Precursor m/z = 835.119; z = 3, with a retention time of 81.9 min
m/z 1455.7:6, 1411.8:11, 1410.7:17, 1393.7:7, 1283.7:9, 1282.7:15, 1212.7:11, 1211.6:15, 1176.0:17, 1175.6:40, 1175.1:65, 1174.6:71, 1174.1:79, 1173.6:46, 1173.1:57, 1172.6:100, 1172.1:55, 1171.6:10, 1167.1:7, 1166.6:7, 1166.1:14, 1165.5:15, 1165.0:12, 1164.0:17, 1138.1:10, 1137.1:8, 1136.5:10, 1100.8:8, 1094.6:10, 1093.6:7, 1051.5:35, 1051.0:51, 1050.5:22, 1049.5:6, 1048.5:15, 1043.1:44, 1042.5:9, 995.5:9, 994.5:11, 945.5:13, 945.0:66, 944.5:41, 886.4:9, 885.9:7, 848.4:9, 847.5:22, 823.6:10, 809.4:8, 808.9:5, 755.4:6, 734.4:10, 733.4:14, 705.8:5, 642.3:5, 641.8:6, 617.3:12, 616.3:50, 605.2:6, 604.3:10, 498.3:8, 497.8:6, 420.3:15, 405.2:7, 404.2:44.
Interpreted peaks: y4 = 404.2, y6 +PD = 616.3, y7 +K[TMTpro] = 1048.5, y8 +Y = 1211.6, y9 +A = 1282.7, y9++ = 641.8, y10 +Q = 1410.7, y10++ = 705.8, y11++ +V = 755.4, y13++ +NF = 886.4, y16++ +ALE = 1042.5, b1 +[TMTpro]-D = 420.3, b3 +AL = 604.3, b4 +E = 733.4, b5 +N = 847.5, b6 +F = 994.5, b6++ = 497.8, b7 +V = 1093.6, b10 +QAY = 1455.7, b11++ +K[TMTpro] = 945.0, b13++ +PD = 1051.0, b16++ +AAS = 1165.5, y10-NH3 = 1393.7, y4 isotope = 405.2, y6 isotope = 617.3, b5 isotope = 848.4, b6 isotope = 995.5, y7 isotope = 1049.5, y8 isotope = 1212.7, y9 isotope = 1283.7, y10 isotope = 1411.8
Call: [TMTpro]-DALENFVQAYK[TMTpro]PDAASR (0.99)
Mods: a TMTpro tag on the N-terminus and a TMTpro tag on K11
Elemental formula: C99[13C]14H177N25[15N]4O34
Explained intensity: 37%
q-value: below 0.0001
Source protein: ATP synthase subunit alpha (atpA, A0A291QG55)
Protein positions: 13-29
Species: Streptomyces formicae
Neutral mass: 2502.335 Da
Order not fixed by the main ion series: A2-L3, P12-D13, A14-S16

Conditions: Species sampled: Streptomyces formicae. Sample details: material: whole-cell biomass; medium: SFM agar; time: 5 days growth. The digest was prepared with trypsin. Mass spectrometer: Orbitrap Eclipse. Fragmentation method: CID. MS2 resolution: low (0.5 m/z tolerance).